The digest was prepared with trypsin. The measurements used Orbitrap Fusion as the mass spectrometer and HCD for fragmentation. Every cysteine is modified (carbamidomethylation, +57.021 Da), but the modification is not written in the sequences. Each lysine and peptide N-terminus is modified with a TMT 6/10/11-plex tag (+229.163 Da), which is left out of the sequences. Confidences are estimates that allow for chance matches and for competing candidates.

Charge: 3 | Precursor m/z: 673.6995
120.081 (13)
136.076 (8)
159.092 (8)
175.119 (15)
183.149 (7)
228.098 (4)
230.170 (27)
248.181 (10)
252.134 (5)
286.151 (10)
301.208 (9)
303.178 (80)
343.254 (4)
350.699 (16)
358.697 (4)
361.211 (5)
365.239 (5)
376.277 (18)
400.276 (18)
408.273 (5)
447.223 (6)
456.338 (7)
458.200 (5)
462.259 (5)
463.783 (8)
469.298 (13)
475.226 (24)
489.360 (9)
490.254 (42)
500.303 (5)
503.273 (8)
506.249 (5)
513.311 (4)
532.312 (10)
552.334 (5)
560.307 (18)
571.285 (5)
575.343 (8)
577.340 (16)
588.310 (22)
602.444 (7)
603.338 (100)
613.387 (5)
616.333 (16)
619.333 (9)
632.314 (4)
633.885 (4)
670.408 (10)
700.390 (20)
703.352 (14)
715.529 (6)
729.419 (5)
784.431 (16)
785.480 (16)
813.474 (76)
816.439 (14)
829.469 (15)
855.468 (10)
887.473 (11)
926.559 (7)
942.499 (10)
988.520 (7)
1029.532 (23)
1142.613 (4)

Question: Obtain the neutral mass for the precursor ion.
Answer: 2018.077 Da, the result of (m/z minus 1.00728) times 3.

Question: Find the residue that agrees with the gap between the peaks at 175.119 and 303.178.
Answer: The observed gap, 128.059, agrees with the residue mass of glutamine (Q), 128.059.

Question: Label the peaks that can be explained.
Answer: y1 at 175.119, cleaved tag at 230.170, y2-NH3 at 286.151, y2 at 303.178, b1 at 361.211, y4-NH3 at 458.200, a2 at 462.259, y4 at 475.226, b2 at 490.254, y5-NH3 at 571.285, a3 at 575.343, y5 at 588.310, b3 at 603.338, b4 at 700.390, y7-CH4SO at 784.431, a5 at 785.480, b5 at 813.474, y8-CH4SO at 855.468, b6 at 926.559, y9-CH4SO at 942.499, y10-CH4SO at 1029.532, y11-CH4SO at 1142.613

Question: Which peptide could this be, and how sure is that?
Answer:
- MELPIISSAM(+15.99)LIGDQR (confidence 99%)